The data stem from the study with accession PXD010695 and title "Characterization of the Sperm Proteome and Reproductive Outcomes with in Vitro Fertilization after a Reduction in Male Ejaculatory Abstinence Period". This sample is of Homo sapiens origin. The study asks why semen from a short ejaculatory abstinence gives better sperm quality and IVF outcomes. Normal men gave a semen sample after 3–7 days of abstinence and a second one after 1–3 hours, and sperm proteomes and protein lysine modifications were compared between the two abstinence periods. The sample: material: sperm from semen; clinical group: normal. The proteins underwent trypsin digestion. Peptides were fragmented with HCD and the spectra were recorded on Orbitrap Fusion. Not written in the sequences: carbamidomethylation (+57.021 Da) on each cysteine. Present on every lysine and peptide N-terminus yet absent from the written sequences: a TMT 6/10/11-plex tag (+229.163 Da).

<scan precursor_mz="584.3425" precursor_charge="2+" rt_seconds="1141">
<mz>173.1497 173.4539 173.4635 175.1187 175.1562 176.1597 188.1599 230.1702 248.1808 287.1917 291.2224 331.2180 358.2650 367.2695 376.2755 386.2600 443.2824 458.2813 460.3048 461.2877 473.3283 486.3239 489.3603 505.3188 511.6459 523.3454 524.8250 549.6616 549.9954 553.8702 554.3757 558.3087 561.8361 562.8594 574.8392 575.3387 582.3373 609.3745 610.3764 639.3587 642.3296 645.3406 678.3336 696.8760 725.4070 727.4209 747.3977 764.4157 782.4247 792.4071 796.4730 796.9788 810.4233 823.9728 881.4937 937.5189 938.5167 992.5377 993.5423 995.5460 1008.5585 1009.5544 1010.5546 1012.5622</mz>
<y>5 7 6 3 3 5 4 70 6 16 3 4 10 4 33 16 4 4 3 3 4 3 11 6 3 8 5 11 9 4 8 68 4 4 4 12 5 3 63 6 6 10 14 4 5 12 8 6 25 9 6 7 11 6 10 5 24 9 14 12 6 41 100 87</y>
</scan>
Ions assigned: 376.28 = y1 | 523.35 = y2 | 610.38 = y3 | 725.41 = y4 | 782.42 = y5 | 881.49 = y6 | 287.19 = b1 | 386.26 = b2 | 443.28 = b3 | 558.31 = b4 | 645.34 = b5 | 792.41 = b6 | 764.42 = y5-H2O | 358.27 = a2 | 575.34 = parent-H2O++ | 230.17 = tag ion
Best match: GVGDSFK
Confidence: 99%
Mods: only the fixed ones
Elemental formula: C47[13C]8H88N10[15N]2O15
Error: +0.3 ppm
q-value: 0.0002
Source protein: Hypoxia up-regulated protein 1 (HYOU1, Q9Y4L1)